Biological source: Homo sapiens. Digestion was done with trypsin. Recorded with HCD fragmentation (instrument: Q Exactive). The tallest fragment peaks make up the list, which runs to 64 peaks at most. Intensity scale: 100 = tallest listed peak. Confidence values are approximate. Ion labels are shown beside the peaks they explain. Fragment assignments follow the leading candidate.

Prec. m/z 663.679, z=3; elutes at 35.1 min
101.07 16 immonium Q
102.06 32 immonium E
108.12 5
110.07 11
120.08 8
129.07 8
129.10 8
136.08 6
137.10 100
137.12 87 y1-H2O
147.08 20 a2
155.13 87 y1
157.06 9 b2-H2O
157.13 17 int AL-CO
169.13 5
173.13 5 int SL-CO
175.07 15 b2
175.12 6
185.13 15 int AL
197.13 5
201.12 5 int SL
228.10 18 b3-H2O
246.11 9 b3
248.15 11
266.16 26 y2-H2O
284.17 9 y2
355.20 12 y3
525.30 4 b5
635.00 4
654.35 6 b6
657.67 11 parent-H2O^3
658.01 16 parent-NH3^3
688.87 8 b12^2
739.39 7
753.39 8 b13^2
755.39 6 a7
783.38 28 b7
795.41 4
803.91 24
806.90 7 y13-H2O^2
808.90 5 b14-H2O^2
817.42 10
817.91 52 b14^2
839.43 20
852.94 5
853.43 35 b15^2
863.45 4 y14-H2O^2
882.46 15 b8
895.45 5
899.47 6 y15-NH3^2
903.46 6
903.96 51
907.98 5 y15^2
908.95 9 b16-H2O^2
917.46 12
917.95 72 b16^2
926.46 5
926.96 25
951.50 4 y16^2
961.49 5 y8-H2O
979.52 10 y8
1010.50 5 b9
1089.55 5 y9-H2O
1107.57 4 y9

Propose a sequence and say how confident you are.
SSALR[Label:13C(6)15N(4)]EEVQSLR[Label:13C(6)15N(4)]EEAEK[Label:13C(6)15N(2)] (confidence 99%)

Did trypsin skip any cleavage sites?
None present.

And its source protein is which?
Nuclear mitotic apparatus protein 1 (NUMA1, Q14980), residues 1287 to 1303.